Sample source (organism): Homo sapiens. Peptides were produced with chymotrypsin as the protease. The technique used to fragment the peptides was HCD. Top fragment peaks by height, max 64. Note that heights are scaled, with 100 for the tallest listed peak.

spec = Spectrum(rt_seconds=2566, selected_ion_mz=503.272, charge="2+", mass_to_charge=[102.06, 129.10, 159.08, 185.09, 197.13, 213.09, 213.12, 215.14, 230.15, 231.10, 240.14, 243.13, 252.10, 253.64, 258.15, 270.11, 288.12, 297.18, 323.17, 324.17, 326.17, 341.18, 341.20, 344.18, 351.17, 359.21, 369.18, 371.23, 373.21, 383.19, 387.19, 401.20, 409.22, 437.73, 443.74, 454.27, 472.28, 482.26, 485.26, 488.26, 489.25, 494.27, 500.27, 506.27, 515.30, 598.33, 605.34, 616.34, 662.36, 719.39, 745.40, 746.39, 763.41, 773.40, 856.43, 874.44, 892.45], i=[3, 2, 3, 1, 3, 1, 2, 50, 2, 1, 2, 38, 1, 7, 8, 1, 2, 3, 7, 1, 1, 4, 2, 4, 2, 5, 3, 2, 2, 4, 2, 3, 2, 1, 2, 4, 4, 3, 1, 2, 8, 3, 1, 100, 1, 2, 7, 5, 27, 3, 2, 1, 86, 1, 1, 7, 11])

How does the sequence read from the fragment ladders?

Precursor at m/z 503.272 and 2+, hence neutral mass 1004.529 Da.

y series | from C-terminus | start H2O + H+ (19.018):
y? 409.22: +390.20 = a gap of unknown composition
y? 506.27: +97.05 = P
y? 605.34: +99.07 = V
y? 662.36: +57.02 = G
y? 763.41: +101.05 = T
y? 892.45: +129.04 = E
Gap from the last y ion to MH+: 113.09 = L/I

b ladder (N-terminus first), start = proton (1.007):
b2 243.13: +242.12 = perhaps E + L/I, or K + N (order unknown)
b3 344.18: +101.05 = T
b4 401.20: +57.02 = G
b5 500.27: +99.07 = V

Result: LETGVP<gap 390.20>, incomplete where a mass is shown. I and L are not distinguished.

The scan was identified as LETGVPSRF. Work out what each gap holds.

Gap 390.20 -> SRF (390.202)
Its calculated mass is 1004.529 Da, and the precursor gives 1004.529.

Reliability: 99%
Peak annotations: y4 506.27 | y7 763.41 | a2 215.14 | b2 243.13 | y6 662.36 | y8 892.45 | y4-NH3 489.25 | internal TGV 258.15 | y5 605.34 | y8-H2O 874.44 | y4(2+) 253.64 | y6-NH3(2+) 323.17 | a5 472.28 | internal GVPS 341.18 | b4-H2O 383.19 | b3 344.18 | internal TG 159.08 | b5-H2O 482.26 | imm. E 102.06 | precursor-H2O(2+) 494.27 | b4 401.20 | internal VP 197.13 | y3 409.22 | y7-H2O 745.40 | internal ETGV 387.19 | y7-H2O(2+) 373.21 | y4-H2O 488.26 | internal PSR 341.20 | internal ETG 288.12 | internal TGV-H2O 240.14 | internal ET-H2O 213.09 | b5 500.27 | internal ET 231.10 | b3-H2O 326.17 | y8-H2O(2+) 437.73 | internal ETG-H2O 270.11 | internal PS 185.09 | y7-NH3 746.39